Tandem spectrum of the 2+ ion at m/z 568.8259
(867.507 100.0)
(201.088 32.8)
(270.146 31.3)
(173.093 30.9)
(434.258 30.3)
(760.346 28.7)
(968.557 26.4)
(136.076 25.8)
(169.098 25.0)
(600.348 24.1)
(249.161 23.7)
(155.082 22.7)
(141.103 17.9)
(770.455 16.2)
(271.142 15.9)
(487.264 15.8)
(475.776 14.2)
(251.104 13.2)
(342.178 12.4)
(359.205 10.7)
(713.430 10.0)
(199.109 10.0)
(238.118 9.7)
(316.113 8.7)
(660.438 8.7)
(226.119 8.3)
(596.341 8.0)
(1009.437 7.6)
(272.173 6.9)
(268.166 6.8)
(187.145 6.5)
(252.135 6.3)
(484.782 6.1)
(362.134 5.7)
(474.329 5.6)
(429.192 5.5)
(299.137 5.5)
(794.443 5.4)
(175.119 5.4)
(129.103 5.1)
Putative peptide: APTPGLLQSPR (confident)
Modified residues: none
Formula: C50H85N15O15
Matched intensity: 62%
Protein match: Oxysterol-binding protein-related protein 5 (OSBPL5, Q9H0X9)
Protein positions: 849-859
Organism: Homo sapiens
Precursor neutral mass: 1135.637 Da
Order taken from the database: A1-P2
Annotation:
(867.507 100.0) = y8
(201.088 32.8) = unknown
(270.146 31.3) = b3
(173.093 30.9) = unknown
(434.258 30.3) = y8^2
(760.346 28.7) = unknown
(968.557 26.4) = y9
(136.076 25.8) = unknown
(169.098 25.0) = b2
(600.348 24.1) = y5
(249.161 23.7) = unknown
(155.082 22.7) = int. PG
(141.103 17.9) = a2
(770.455 16.2) = y7
(271.142 15.9) = unknown
(487.264 15.8) = y4
(475.776 14.2) = y9-18^2
(251.104 13.2) = unknown
(342.178 12.4) = y3-17
(359.205 10.7) = y3
(713.430 10.0) = y6
(199.109 10.0) = int. PT
(238.118 9.7) = unknown
(316.113 8.7) = unknown
(660.438 8.7) = unknown
(226.119 8.3) = unknown
(596.341 8.0) = int. PGLLQS
(1009.437 7.6) = unknown
(272.173 6.9) = y2
(268.166 6.8) = int. PGL
(187.145 6.5) = unknown
(252.135 6.3) = b3-18
(484.782 6.1) = y9^2
(362.134 5.7) = unknown
(474.329 5.6) = unknown
(429.192 5.5) = unknown
(299.137 5.5) = unknown
(794.443 5.4) = unknown
(175.119 5.4) = y1
(129.103 5.1) = unknown

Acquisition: The sample under study is from Homo sapiens. Dissociation method: HCD.